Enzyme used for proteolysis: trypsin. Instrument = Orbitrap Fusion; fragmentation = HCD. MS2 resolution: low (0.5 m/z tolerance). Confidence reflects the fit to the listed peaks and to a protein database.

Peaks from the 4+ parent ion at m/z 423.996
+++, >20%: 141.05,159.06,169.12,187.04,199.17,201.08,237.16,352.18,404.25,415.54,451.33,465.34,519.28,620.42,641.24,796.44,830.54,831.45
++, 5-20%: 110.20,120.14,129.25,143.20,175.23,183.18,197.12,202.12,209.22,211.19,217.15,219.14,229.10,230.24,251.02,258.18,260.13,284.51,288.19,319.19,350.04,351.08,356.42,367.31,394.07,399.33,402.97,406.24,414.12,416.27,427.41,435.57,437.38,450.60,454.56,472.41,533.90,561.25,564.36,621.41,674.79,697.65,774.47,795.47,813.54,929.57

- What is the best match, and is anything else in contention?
  ADIITLHVPLTDKTR 99%

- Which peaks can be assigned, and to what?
  830.54 (y7), 169.12 (b2-H2O), 187.04 (b2), 519.28 (y4), 831.45 (y7 isotope), 404.25 (y3), 465.34 (y8(2+) or y12(3+)), 620.42 (y5), 159.06 (a2), 641.24 (y11(2+)), 929.57 (y8), 175.23 (y1), 697.65 (y12(2+)), 260.13 (y4(2+)), 533.90 (y9(2+)), 258.18 (y2-H2O), 110.20 (imm H), 621.41 (y5 isotope), 367.31 (y6(2+))

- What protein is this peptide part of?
  D-3-phosphoglycerate dehydrogenase (TK0001_5675, A0A2N9AY29), residues 207 to 221; number of other genes with the same peptide: 1.

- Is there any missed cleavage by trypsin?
  Yes: after K13 (1 in all).

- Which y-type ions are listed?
  y1, y3, y4, y5, y6, y7, y8, y9, y11 and y12.

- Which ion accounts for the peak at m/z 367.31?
  The signal at m/z 367.31 is annotated y6(2+): the last 6 residues (LTDKTR), charge 2+.